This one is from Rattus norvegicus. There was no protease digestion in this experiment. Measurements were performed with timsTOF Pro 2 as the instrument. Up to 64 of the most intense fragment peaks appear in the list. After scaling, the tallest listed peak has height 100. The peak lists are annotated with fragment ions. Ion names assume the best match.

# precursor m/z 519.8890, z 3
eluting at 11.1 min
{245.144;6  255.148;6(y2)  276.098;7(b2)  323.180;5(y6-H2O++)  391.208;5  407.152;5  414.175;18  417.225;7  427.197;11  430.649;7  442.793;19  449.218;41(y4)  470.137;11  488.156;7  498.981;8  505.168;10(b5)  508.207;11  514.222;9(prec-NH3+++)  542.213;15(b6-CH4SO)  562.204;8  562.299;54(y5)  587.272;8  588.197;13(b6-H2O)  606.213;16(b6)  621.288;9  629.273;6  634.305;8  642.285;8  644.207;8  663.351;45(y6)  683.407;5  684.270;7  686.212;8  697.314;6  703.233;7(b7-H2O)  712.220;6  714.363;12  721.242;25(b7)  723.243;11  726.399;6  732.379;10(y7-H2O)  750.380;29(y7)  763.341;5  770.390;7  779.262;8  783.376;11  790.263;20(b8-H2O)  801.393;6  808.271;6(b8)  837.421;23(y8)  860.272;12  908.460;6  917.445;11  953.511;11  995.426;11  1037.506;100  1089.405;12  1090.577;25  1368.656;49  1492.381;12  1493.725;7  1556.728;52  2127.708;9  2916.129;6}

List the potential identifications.
M[Oxidation]QGGDTDSSTLGHHV - 0.99